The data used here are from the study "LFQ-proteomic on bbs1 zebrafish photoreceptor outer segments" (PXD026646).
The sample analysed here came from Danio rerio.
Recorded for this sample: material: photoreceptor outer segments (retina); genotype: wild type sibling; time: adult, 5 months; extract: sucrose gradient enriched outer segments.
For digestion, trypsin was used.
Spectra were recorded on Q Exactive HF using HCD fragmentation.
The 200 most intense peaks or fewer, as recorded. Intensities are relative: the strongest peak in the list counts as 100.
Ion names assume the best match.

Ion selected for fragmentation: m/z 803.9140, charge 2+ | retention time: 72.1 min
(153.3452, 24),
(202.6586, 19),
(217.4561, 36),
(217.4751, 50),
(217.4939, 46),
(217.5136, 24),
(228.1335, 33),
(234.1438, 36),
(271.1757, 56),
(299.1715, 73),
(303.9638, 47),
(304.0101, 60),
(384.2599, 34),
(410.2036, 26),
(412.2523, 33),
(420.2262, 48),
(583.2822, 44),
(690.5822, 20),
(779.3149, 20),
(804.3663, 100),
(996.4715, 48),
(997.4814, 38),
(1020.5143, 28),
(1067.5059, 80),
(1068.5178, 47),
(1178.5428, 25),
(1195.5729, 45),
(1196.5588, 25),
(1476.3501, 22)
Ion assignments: b3 228.1335, y2 234.1438, a4 271.1757, b4 299.1715, a5 384.2599, b5 412.2523, y3 420.2262, y4 583.2822, y8 996.4715, y8 isotope 997.4814, y9 1067.5059, y9 isotope 1068.5178, y10-NH3 1178.5428, y10 1195.5729
Peptide call: LGGALQAGENLYWSK
Confidence in the match: confident, 99%
Modified residues: none
Mass error: -1.0 ppm
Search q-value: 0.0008
Source protein: BBSome complex member BBS4 (bbs4, E7EXH4)
Residues: 425-439
Residues whose order the peaks leave open: L1-G3, G8-L11, S14-K15